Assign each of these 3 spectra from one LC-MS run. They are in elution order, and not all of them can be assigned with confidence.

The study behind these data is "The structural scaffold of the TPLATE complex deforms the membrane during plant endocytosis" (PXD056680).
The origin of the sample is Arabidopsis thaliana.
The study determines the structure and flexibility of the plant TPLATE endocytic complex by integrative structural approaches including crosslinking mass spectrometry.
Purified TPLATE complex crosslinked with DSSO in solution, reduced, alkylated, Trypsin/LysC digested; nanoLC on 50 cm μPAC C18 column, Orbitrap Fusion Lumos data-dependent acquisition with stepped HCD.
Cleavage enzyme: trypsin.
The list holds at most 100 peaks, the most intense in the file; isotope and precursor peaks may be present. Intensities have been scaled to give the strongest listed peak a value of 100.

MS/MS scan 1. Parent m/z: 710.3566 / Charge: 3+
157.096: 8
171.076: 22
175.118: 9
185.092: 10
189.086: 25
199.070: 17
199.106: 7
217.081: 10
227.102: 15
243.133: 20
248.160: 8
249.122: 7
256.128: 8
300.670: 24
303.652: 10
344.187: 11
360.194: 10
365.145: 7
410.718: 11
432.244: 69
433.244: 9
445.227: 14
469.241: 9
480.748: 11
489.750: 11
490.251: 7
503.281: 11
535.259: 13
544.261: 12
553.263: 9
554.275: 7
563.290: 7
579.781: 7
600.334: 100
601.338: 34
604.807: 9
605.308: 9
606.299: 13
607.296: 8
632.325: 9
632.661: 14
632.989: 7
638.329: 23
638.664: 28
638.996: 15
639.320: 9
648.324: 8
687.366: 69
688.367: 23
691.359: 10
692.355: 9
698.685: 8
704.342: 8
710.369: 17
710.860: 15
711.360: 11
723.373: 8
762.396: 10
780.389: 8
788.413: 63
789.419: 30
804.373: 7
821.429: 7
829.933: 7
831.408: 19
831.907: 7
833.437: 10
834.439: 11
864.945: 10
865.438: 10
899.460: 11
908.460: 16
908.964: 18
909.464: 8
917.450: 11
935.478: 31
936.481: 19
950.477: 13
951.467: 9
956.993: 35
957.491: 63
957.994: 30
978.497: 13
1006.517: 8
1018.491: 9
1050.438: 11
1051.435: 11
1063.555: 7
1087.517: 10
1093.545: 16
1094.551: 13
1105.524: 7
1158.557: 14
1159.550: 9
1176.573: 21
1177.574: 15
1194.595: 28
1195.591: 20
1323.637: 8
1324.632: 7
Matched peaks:
y2	248.16
y4	432.24
y5	503.28
y6	600.33
y6^2	300.67
y7	687.37
y7^2	344.19
y8	788.41
y9	935.48
y10	1006.52
y11	1093.55
y12	1194.60
y17^2	864.95
y18^2	908.46
y19^2	956.99
y19^3	638.33
b2	217.08
y18-18^2	899.46
b2-18	199.07
b6-18	553.26
b9-18	917.45
b10-18	1018.49
b11-18	1105.52
b13-18	1323.64
a2	189.09
p-18^3	704.34
internal SP-28	157.10
internal SP	185.09
internal FT	249.12
internal PSA	256.13
internal PSAVN	469.24
internal PSAVNH	606.30
y4+i	433.24
y6+i	601.34
y19^3+i	638.66
y19^3+2i	639.00
y7+i	688.37
y8+i	789.42
y18^2+i	908.96
y18^2+2i	909.46
y9+i	936.48
y19^2+i	957.49
y19^2+2i	957.99
y11+i	1094.55
y12+i	1195.59
b13-18+i	1324.63
Possible sequences:
1. ESPSAVNHLTSAFTSPAPSTK [confident]
Chemical formula: C92H145N25O33 | Calculated mass: 2128.0437 Da | Residues whose order the peaks leave open: E1-S2, A5-L9, P18-S19, T20-K21

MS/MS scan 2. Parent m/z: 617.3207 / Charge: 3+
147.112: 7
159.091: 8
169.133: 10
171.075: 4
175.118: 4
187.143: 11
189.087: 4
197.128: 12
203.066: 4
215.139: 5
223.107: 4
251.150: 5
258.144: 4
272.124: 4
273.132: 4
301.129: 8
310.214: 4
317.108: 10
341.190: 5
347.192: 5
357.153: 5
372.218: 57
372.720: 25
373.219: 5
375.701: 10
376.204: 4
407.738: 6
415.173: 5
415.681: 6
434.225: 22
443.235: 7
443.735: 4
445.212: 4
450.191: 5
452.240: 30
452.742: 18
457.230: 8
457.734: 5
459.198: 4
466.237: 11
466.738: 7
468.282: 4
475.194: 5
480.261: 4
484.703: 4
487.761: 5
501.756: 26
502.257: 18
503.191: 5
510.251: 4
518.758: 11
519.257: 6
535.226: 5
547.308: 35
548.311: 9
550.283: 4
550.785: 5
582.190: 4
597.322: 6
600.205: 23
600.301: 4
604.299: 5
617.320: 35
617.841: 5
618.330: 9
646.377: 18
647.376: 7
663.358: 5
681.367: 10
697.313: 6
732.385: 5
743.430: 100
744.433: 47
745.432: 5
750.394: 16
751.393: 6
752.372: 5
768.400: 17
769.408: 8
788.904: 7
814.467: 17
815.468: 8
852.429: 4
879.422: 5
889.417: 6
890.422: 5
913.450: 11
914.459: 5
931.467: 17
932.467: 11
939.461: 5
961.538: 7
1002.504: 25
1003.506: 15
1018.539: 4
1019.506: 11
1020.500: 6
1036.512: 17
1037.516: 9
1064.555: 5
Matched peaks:
y1	147.11
y3	347.19
y4	434.23
y5	547.31
y6	646.38
y7	743.43
y7^2	372.22
y8	814.47
y8^2	407.74
y10	1064.56
b2	251.15
b15^2	852.43
y2-18	258.14
y9-18^2	480.26
p^3	617.32
internal PV-28	169.13
internal PV	197.13
internal PVI	310.21
internal PVISA	468.28
internal PVISAE	597.32
y7^2+i	372.72
y7^2+2i	373.22
y5+i	548.31
y6+i	647.38
y7+i	744.43
y7+2i	745.43
y8+i	815.47
Possible sequences:
1. IHFM(cam)LSSYAPVISAEK [possible]
2. (cam)-IHFMLSSYAPVISAEK [unlikely]
3. IH(cam)FMLSSYAPVISAEK [unlikely]

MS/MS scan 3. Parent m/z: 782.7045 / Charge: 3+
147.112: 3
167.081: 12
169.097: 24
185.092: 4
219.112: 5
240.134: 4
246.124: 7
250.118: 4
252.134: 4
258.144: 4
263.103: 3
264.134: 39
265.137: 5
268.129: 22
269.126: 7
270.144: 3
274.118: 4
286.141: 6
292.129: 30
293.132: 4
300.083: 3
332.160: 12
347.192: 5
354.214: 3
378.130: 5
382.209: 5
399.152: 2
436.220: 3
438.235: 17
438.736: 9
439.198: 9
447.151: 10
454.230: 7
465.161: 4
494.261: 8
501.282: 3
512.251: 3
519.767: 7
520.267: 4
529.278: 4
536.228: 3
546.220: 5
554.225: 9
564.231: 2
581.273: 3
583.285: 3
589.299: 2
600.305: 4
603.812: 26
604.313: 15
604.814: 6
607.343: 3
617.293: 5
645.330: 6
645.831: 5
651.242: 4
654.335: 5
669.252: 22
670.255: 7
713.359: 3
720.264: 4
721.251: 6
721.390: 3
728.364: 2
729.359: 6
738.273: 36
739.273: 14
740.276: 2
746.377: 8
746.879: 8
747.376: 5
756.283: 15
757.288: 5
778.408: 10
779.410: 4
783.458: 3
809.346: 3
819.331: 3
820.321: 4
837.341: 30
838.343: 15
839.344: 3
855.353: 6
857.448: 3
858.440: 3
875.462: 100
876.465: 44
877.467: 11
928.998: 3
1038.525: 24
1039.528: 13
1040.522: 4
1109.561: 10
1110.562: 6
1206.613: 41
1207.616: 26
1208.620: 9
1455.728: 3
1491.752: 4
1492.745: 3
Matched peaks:
y1	147.11
y3	347.19
y4	494.26
y5	607.34
y6	721.39
y7	778.41
y8	875.46
y8^2	438.24
y9	1038.53
y9^2	519.77
y10	1109.56
y11	1206.61
y11^2	603.81
y12^2	654.34
y14	1491.75
y14^2	746.38
b2	292.13
b3	439.20
b4	554.23
b5	669.25
b6	756.28
b7	855.35
y2-18	258.14
y8-18	857.45
y8-17	858.44
y12-18^2	645.33
b2-18	274.12
b5-18	651.24
b6-18	738.27
b7-18	837.34
a2	264.13
internal PS-18	167.08
internal PA	169.10
internal PS	185.09
internal FA	219.11
internal TPA-18	252.13
internal FD	263.10
internal PST-18	268.13
internal PGN	269.13
internal TPA	270.14
internal PST	286.14
internal PAY	332.16
internal FDD	378.13
internal PGNL	382.21
internal PSTPA	454.23
internal FDDS	465.16
internal PGNLF	529.28
internal PSTPAY	617.29
a2+i	265.14
b2+i	293.13
y8^2+i	438.74
y9^2+i	520.27
y11^2+i	604.31
y11^2+2i	604.81
y12-18^2+i	645.83
b5+i	670.26
b6-18+i	739.27
b6-18+2i	740.28
y14^2+i	746.88
y14^2+2i	747.38
b6+i	757.29
y7+i	779.41
b7-18+i	838.34
b7-18+2i	839.34
y8+i	876.47
y8+2i	877.47
y9+i	1039.53
y10+i	1110.56
y11+i	1207.62
y11+2i	1208.62
y14+i	1492.75
Possible sequences:
1. (cam)-SFFDDSVPSTPAYPGNLFAEK [likely]